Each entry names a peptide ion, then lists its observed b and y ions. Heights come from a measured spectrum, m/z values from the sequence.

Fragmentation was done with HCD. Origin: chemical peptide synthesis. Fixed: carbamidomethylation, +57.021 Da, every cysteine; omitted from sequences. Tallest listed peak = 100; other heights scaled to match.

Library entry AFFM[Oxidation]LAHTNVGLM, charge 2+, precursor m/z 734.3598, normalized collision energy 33
150.058	100	y1+
219.113	44	b2+
263.142	38	y2+
320.164	8	y3+
366.181	20	b3+
419.232	10	y4+
468.226	2	b8++
513.217	12	b4+
525.247	33	b9++
574.781	9	b10++
603.292	6	b11++
626.301	9	b5+
634.323	2	y6+
697.338	10	b6+
771.382	9	y7+
834.397	15	b7+
842.419	4	y8+
935.444	20	b8+
955.503	5	y9+
1049.487	46	b9+
1102.538	6	y10+
1148.556	20	b10+
1205.577	75	b11+
1249.607	4	y11+
1318.661	7	b12+

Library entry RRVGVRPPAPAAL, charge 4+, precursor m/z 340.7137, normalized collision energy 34
132.102	57	y1+
157.108	7	b2++
203.139	8	y2+
235.153	4	b4++
274.512	11	b7+++
284.688	3	b5++
306.863	9	b8+++
330.542	45	b9+++
362.738	5	b6++
362.893	100	b10+++
386.572	35	b11+++
410.251	4	b12+++
459.791	7	b8++
495.309	44	b9++
543.836	11	b10++
568.368	22	b5+
579.354	23	b11++

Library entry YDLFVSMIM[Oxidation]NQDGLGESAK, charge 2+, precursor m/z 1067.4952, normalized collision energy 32
147.113	12	y1+
279.098	65	b2+
305.182	23	y3+
392.182	100	b3+
491.246	45	y5+
539.250	21	b4+
661.352	71	y7+
776.378	30	y8+
1018.480	44	y10+
1165.515	32	y11+
1278.599	30	y12+
1409.640	24	y13+
1496.672	64	y14+
1595.740	21	y15+

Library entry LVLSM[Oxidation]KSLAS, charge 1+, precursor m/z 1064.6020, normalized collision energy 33
213.160	100	b2+
326.244	42	b3+
413.276	41	b4+
505.298	55	y5+
560.311	18	b5+
652.333	11	y6+
688.406	19	b6+
775.438	48	b7+
852.450	10	y8+
888.522	17	b8+
959.559	14	b9+

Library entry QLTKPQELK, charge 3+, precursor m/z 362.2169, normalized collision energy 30
147.113	28	y1+
242.150	1	b2+
260.197	19	y2+
307.679	17	y5++
371.727	10	y6++
389.239	9	y3+
413.227	1	b7++
422.250	9	y7++
469.769	8	b8++
478.792	2	y8++
517.298	8	y4+
568.345	2	b5+
614.351	100	y5+
742.446	3	y6+
843.493	1	y7+

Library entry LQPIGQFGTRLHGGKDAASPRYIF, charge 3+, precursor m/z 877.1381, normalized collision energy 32
166.086	2	y1+
242.150	24	b2+
339.203	3	b3+
641.333	2	y12++
695.388	2	y5+
709.862	3	y13++
782.420	4	y6+
853.457	2	y7+
853.460	2	b16++
923.490	9	y17++
924.494	20	y8+
924.497	20	b18++
997.024	10	y18++
1039.521	6	y9+
1061.053	6	y19++
1089.564	38	y20++
1146.106	11	y21++
1194.632	100	y22++
1281.659	3	y12+

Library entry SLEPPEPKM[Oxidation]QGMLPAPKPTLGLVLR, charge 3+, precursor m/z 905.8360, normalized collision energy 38
175.119	25	y1+
201.123	36	b2+
330.166	11	b3+
387.271	5	y3+
434.784	7	y8++
524.271	5	b5+
547.358	7	y10++
557.377	10	y5+
631.403	9	y12++
687.945	6	y13++
771.509	10	y7+
868.561	100	y8+
996.656	9	y9+
1093.709	54	y10+
1164.746	10	y11+
1261.799	63	y12+
1374.883	8	y13+

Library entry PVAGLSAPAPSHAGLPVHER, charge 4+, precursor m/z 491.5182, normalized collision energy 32
175.119	14	y1+
197.128	28	b2+
221.114	4	y3++
268.166	13	b3+
319.174	23	y5++
325.187	17	b4+
339.186	6	y9+++
400.548	17	y11+++
438.271	14	b5+
441.220	21	y3+
456.577	24	y13+++
480.257	2	y14+++
508.275	34	y9++
525.303	16	b6+
540.289	6	y4+
543.291	2	b12++
551.791	13	y10++
596.340	16	b7+
600.318	100	y11++
607.320	4	b14++
635.836	23	y12++
637.342	55	y5+
684.363	67	y13++
719.881	10	y14++
750.426	6	y6+
763.397	13	y15++
807.447	32	y7+
848.450	3	y17++
878.484	25	y8+
1015.543	3	y9+
1102.575	5	y10+
1199.628	3	y11+

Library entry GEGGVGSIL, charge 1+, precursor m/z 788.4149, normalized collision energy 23
244.093	4	b3+
301.114	3	b4+
389.239	7	y4+
400.183	36	b5+
457.204	10	b6+
488.308	10	y5+
544.236	34	b7+
545.329	6	y6+
602.351	22	y7+
657.320	100	b8+

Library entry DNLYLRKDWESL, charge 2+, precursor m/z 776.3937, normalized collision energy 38
132.102	14	y1+
219.134	16	y2+
230.077	100	b2+
343.161	23	b3+
506.225	4	b4+
509.769	3	b8++
619.309	1	b5+
775.410	6	b6+
903.505	8	b7+
933.479	6	y7+
1018.532	19	b8+
1046.563	9	y8+
1204.611	3	b9+
1209.626	12	y9+
1322.710	1	y10+
1333.654	1	b10+

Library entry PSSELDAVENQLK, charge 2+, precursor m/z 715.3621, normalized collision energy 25
147.113	52	y1+
185.092	50	b2+
260.197	14	y2+
272.124	13	b3+
401.167	29	b4+
514.251	26	b5+
623.320	16	y11++
629.278	43	b6+
631.341	62	y5+
730.409	31	y6+
799.383	41	b8+
801.446	45	y7+
916.473	100	y8+
1029.557	35	y9+
1245.632	28	y11+
1332.664	27	y12+

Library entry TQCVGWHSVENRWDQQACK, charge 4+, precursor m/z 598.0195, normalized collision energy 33
147.113	28	y1+
230.114	57	b2+
307.143	28	y2+
378.181	13	y3+
390.144	10	b3+
506.239	7	y4+
553.255	34	y13+++
603.278	21	y9++
615.281	10	y14+++
634.288	62	y15+++
634.298	62	y5+
667.311	34	y16+++
667.799	8	y10++
717.333	22	y11++
720.655	100	y17+++
760.849	68	y12++
820.873	9	b13++
829.379	54	y13++
869.372	10	b7+
922.418	10	y14++
950.929	37	y15++

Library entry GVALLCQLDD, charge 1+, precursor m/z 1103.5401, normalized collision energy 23
614.333	28	b6+
650.245	38	y5+
742.392	57	b7+
763.329	32	y6+
855.476	100	b8+
876.413	27	y7+
947.450	30	y8+
970.503	78	b9+

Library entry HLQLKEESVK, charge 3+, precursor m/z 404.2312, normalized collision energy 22
147.113	100	y1+
246.181	7	y2+
251.150	46	b2+
296.153	3	y5++
310.698	10	b5++
333.213	24	y3+
360.200	12	y6++
375.219	35	b6++
379.209	52	b3+
416.742	10	y7++
439.740	35	b7++
462.256	29	y4+
480.772	22	y8++
483.256	44	b8++
492.293	74	b4+
532.790	53	b9++
537.314	93	y9++
591.298	97	y5+
620.388	13	b5+
719.393	13	y6+
749.430	3	b6+
832.477	5	y7+
878.473	5	b7+
965.505	3	b8+